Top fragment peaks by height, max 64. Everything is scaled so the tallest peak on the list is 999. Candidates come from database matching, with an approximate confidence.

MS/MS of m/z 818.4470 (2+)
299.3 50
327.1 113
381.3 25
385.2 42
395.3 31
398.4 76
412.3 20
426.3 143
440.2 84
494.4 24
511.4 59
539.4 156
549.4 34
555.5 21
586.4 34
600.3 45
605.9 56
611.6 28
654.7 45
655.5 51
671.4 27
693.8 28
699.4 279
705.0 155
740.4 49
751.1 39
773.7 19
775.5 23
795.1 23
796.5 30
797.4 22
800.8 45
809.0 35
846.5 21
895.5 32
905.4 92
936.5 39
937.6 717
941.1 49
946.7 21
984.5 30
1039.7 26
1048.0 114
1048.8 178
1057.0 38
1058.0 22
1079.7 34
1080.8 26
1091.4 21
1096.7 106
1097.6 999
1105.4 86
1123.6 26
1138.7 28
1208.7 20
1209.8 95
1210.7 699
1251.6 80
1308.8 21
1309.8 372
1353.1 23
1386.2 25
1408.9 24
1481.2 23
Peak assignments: 385.2 is y3 +TEK[+8.0142]; 937.6 is y8; 1097.6 is y9 +C[+57.0215]; 549.4 is y9++; 1210.7 is y10 +I; 605.9 is y10++; 1309.8 is y11 +V; 655.5 is y11++; 1408.9 is y12 +V; 705.0 is y12++; 327.1 is b4; 426.3 is b5 +V; 539.4 is b6 +I; 699.4 is b7 +C[+57.0215]; 796.5 is b8 +P; 1138.7 is b11 +NDL; 1251.6 is b12 +L; 299.3 is a4; 398.4 is a5; 511.4 is a6; 671.4 is a7
Shortlist: {"GVAVVIC[+57.0215]PNDLLTEK[+8.0142]": 0.99}
PTMs: carbamidomethylation on C7 and a heavy SILAC label on K15; Molecular formula: C65[13C]6H122N16[15N]2O23S; Theoretical neutral mass: 1634.8793 Da; Precursor mass error: +0.1 ppm; Share of listed intensity explained: 70%; Bond coverage: 8 of 14; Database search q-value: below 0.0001; Source protein: Pyruvate oxidase (poxB, A0A0H3KIX5)

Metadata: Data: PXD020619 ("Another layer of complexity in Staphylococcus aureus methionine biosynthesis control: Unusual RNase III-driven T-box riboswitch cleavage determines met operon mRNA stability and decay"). organism=Staphylococcus aureus subsp. aureus str. Newman. Protease used: trypsin. Fragmentation used: CID. Fragment m/z values are accurate only to about 0.5.